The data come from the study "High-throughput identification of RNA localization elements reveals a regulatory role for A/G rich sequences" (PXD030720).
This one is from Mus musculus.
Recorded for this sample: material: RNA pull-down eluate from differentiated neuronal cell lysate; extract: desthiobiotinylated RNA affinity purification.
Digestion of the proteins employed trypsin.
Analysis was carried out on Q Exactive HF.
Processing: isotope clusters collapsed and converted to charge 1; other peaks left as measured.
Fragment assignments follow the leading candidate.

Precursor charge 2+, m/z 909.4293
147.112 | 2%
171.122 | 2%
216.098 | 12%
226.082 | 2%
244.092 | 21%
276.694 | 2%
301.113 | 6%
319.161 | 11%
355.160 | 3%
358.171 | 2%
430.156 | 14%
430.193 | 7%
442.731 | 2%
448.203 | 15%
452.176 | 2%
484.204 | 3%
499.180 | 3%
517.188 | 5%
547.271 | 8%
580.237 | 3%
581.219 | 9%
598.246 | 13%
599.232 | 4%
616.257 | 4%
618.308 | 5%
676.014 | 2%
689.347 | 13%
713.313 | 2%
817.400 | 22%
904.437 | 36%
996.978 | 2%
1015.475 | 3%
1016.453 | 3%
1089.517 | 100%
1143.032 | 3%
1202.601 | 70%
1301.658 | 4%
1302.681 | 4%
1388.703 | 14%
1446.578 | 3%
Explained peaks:
mz,ion
147.11,y1+ +K
319.16,y3+ +GD
448.20,y4+ +E
547.27,y5+ +V
618.31,y6+ +A
689.35,y7+ +A
817.40,y9+ +GA
904.44,y10+ +S
1089.52,y12+ +GQ
1202.60,y13+ +L
1301.66,y14+ +V
1388.70,y15+ +S
244.09,b2+ +NE
301.11,b3+ +G
430.16,b4+ +E
517.19,b5+ +S
616.26,b6+ +V
430.19,y4-H2O+
1015.48,y11-NH3+
226.08,b2-H2O+
499.18,b5-H2O+
598.25,b6-H2O+
599.23,b6-NH3+
216.10,a2+
Candidates, best first:
1) NEGESVLGQSGAAAVEGDK	99%
Matched intensity: 89%; Cleavages seen: 14 of 18; Observed mass: 1816.844 Da; Stretches of unproven order: N1-E2, G8-Q9, G11-A12, G17-D18